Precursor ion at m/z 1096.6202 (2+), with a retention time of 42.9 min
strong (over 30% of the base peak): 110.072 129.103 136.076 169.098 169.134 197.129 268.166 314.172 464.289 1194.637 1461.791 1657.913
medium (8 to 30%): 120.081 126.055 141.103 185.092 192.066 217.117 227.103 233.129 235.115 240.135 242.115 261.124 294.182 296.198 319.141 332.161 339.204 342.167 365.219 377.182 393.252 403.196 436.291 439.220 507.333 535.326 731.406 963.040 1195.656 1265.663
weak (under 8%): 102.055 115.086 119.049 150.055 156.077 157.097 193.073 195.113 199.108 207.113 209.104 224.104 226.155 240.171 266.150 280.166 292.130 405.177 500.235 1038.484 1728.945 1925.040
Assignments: [(1194.637, "y10"), (1265.663, "y11 +A"), (1461.791, "y13 +PV"), (731.406, "y13(2+)"), (1657.913, "y15 +PV"), (1728.945, "y16 +A"), (963.040, "y18(2+) +PV"), (169.098, "b2 +AP"), (268.166, "b3 +V"), (365.219, "b4 +P"), (464.289, "b5 +V"), (535.326, "b6 +A"), (141.103, "a2"), (240.171, "a3"), (436.291, "a5"), (507.333, "a6"), (169.134, "internal PV-28"), (197.129, "internal PV"), (294.182, "internal PVP"), (296.198, "internal VPV"), (339.204, "internal APVA"), (393.252, "internal PVPV"), (136.076, "Imm-Y")]
Proposed sequence: APVPVAPVPVAPVANQAYIRY (90%)
Monoisotopic mass: 2191.2154 Da
Share of listed intensity explained: 58%
Bonds covered: 8 of 20
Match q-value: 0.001
Precursor neutral mass: 2191.226 Da
Residues whose order the peaks leave open: A1-P2, P7-V8, P9-V10, P12-Y21

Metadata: The material is from Diaphorina citri. No protease digestion was performed before the peptides were measured. The mass spectrometer was Orbitrap Fusion Lumos.